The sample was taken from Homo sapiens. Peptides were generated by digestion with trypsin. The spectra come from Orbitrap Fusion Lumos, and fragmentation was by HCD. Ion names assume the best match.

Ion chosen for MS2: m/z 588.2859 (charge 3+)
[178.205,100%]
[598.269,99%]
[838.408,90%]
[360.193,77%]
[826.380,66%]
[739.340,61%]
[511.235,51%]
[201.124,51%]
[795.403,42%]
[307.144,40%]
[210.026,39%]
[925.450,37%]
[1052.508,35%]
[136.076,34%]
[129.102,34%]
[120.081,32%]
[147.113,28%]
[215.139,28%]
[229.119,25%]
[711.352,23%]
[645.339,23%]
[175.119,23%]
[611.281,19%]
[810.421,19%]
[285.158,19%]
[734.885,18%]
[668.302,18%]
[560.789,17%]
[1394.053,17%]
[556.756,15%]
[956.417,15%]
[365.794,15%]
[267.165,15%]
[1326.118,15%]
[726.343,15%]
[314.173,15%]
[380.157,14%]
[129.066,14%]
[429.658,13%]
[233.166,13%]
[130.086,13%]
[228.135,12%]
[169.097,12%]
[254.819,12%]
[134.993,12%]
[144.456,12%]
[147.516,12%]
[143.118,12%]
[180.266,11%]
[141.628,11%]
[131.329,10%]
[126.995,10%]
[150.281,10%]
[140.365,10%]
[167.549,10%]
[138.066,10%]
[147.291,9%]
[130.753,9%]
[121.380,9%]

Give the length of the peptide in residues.
17 amino acid residues.

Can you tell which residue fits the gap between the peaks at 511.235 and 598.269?
Here the gap is 87.034, a match for serine (S) with its residue mass of 87.032.

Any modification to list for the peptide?
Yes. Modification(s): carbamidomethylation on C16.

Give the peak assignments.
- 120.08: immonium F
- 129.07: b2
- 129.10: y1-H2O
- 130.09: y1-NH3
- 147.11: y1
- 201.12: int(LS)
- 228.14: b3
- 229.12: int(DL)
- 307.14: y2
- 314.17: int(VVD)
- 511.24: y4
- 598.27: y5
- 668.30: b7
- 711.35: y6
- 739.34: b8
- 826.38: y7
- 838.41: b9
- 925.45: y8
- 1052.51: b11

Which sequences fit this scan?
GAVSSHEAVVDLSGFC[Carbamidomethyl]K
Match confidence: 0.99
Also possible: -

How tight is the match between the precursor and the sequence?
Calculation gives m/z 588.2858, hence an error of +0.2 ppm.

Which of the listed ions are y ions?
y1, y2, y4, y5, y6, y7 and y8.